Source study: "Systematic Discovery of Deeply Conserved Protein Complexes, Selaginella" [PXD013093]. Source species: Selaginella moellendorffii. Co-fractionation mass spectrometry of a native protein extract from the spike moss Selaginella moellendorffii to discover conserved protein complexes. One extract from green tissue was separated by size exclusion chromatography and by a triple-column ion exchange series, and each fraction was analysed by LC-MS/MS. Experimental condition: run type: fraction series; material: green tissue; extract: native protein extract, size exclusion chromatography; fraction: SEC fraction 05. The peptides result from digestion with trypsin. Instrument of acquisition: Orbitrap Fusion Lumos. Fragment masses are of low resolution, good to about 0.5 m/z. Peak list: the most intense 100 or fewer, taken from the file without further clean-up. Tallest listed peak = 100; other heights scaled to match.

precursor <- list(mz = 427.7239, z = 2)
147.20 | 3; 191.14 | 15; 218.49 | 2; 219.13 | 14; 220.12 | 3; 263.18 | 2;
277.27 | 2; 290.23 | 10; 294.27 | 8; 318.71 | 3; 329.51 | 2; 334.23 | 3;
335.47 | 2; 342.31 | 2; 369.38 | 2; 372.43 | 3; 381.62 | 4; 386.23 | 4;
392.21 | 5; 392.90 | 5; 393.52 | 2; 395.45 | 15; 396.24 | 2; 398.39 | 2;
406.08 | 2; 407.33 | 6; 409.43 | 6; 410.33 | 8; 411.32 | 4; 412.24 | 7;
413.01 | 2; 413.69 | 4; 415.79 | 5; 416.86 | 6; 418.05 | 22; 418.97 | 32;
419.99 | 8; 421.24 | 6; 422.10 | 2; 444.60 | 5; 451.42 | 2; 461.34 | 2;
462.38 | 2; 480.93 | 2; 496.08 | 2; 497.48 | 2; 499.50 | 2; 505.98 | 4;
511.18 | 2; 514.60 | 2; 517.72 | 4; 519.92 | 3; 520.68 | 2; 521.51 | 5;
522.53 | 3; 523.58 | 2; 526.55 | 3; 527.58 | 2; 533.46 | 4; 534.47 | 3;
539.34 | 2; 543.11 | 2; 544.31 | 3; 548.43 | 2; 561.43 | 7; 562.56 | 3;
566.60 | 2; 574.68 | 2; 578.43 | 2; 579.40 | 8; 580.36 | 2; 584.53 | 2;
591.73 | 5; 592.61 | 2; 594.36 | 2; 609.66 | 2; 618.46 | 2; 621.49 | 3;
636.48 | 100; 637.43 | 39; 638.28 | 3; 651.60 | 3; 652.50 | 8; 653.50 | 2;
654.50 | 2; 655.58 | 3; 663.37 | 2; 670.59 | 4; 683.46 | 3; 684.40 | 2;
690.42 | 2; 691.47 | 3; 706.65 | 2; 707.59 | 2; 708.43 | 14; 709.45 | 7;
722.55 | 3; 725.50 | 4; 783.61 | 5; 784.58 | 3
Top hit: AFDQVFK - 0.99
Chemical formula: C41H59N9O11 | Calculated monoisotopic mass: 853.4334 Da | Mass error: -0.2 ppm | Bond coverage: 4 of 6 | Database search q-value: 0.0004 | Source protein: Uncharacterized protein DL1A-1 (DL1A-1, D8SVZ5) | Position in protein: 343-349 | Protein's organism: Selaginella moellendorffii | Observed mass: 853.433 Da
Ion assignments:
m/z 147.20: y1
m/z 191.14: a2
m/z 219.13: b2
m/z 277.27: y2-NH3
m/z 294.27: y2
m/z 334.23: b3
m/z 418.97: precursor-H2O++
m/z 521.51: y4
m/z 544.31: b5-NH3
m/z 561.43: b5
m/z 562.56: b5 iso1
m/z 636.48: y5
m/z 637.43: y5 iso1
m/z 691.47: b6-NH3
m/z 708.43: b6
m/z 709.45: b6 iso1